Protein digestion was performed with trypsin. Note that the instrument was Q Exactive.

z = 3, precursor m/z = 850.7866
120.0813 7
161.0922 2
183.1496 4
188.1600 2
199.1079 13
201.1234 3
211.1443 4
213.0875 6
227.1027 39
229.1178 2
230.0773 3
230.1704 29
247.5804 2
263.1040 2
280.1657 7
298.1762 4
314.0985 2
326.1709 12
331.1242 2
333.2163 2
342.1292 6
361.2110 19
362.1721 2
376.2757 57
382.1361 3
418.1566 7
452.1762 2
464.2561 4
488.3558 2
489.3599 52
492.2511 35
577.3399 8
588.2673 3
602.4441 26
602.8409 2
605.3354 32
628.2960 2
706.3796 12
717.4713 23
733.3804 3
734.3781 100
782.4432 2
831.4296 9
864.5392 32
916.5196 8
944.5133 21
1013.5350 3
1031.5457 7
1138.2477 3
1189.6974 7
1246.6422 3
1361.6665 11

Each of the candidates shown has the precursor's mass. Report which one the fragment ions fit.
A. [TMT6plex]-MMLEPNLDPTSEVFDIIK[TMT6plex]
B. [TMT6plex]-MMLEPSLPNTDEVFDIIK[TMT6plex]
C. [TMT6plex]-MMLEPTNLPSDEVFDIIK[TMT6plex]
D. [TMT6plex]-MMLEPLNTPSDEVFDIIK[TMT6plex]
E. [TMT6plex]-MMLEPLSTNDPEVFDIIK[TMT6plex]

Option E, [TMT6plex]-MMLEPLSTNDPEVFDIIK[TMT6plex]. b and y ions matched in the spectrum: 10 for A, 11 for B, 10 for C, 11 for D and 15 for E.

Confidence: 99%
Fragment ions: 120.0813 (Imm-F), 183.1496 (internal PL-CO), 199.1079 (internal EP-CO), 201.1234 (internal LS), 211.1443 (internal PL), 213.0875 (internal DP), 227.1027 (internal EP), 229.1178 (internal EV), 230.0773 (internal ND), 230.1704 (intact tag), 263.1040 (internal FD), 280.1657 (internal PLS-H2O), 298.1762 (internal PLS), 326.1709 (internal PEV), 331.1242 (internal TND), 333.2163 (a1), 342.1292 (internal DPE), 361.2110 (b1), 362.1721 (internal VFD), 376.2757 (y1), 418.1566 (internal STND), 464.2561 (a2), 489.3599 (y2), 492.2511 (b2), 577.3399 (a3), 588.2673 (internal PEVFD), 602.4441 (y3), 605.3354 (b3), 628.2960 (internal PLSTND), 706.3796 (a4), 717.4713 (y4), 734.3781 (b4), 831.4296 (b5), 864.5392 (y5), 916.5196 (a6), 944.5133 (b6), 1013.5350 (b7-H2O), 1031.5457 (b7), 1189.6974 (y8), 1246.6422 (b9), 1361.6665 (b10)